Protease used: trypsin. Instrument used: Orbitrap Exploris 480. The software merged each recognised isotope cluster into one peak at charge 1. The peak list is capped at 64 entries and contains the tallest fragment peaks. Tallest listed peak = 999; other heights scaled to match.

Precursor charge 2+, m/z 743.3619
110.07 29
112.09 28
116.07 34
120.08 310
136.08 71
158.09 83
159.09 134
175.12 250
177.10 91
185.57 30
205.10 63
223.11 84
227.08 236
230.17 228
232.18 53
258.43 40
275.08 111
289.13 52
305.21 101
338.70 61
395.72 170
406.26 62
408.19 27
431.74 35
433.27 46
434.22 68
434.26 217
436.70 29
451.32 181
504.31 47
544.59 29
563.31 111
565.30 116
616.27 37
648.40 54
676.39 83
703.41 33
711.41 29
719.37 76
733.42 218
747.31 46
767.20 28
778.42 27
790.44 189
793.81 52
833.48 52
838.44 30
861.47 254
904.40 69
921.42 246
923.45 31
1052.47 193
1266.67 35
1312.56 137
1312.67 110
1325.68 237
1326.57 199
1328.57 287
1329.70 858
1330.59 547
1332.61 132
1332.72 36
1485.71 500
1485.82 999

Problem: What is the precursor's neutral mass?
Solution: It is 1484.709 Da, since (m/z − 1.00728) × 2 gives that value.

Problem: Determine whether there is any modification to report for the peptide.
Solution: Reportable modification: yes; a TMTpro tag on the N-terminus.

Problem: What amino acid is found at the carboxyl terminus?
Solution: The residue is arginine (R).

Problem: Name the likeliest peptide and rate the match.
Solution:
#1 (tmtpro)-EMPGFGEQMR (very high)

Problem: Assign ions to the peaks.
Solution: 112.09 [imm R-17]; 120.08 [imm F]; 158.09 [y1-17]; 175.12 [y1]; 289.13 [y2-17]; 305.21 [whole tag]; 406.26 [a1]; 434.22 [y3]; 434.26 [b1]; 565.30 [b2]; 719.37 [b4]; 904.40 [y8-17]; 921.42 [y8]; 923.45 [b6]; 1052.47 [y9]; 1485.71 [p]

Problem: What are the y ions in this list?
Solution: y1, y3, y8 and y9.

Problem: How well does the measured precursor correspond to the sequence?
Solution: m/z calculated: 743.3611. Resulting error: +1.1 ppm.

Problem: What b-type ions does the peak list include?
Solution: b1, b2, b4 and b6.

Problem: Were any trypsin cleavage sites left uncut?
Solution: No missed cleavages.